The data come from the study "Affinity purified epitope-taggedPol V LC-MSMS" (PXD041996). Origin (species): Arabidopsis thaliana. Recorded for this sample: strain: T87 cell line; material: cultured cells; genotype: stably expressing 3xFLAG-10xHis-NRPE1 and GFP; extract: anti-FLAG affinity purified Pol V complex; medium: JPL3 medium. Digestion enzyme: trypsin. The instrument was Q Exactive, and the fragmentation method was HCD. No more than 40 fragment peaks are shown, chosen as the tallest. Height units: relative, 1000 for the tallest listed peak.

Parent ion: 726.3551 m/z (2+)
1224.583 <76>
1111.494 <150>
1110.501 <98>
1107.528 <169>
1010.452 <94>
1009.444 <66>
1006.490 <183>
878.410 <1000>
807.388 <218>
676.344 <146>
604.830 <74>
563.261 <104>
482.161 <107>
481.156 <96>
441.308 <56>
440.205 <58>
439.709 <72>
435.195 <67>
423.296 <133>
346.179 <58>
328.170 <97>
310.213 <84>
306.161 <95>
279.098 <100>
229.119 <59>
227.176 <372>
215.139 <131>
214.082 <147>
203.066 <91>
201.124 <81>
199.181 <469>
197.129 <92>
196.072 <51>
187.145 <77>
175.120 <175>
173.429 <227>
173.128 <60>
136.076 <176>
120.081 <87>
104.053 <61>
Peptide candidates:
  GSSLTQAMLQEMR (firm, 99%)
Modified residues: none
Calculated monoisotopic mass: 1450.6908 Da
Cleavages seen: 9 of 12
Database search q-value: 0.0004
Measured neutral mass: 1450.696 Da
Order not fixed by the main ion series: G1-L4
Interpreted peaks: 878.410 [y7+]; 807.388 [y6+]; 1006.490 [y8+]; 175.120 [y1+]; 1107.528 [y9+]; 214.082 [b3-H2O+]; 676.344 [y5+]; 215.139 [int. LT]; 563.261 [y4+]; 306.161 [y2+]; 197.129 [int. LT-H2O]; 201.124 [int. SL]; 187.145 [int. LT-CO]; 439.709 [y7++]; 435.195 [y3+]; 104.053 [immonium M]; 173.128 [int. SL-CO]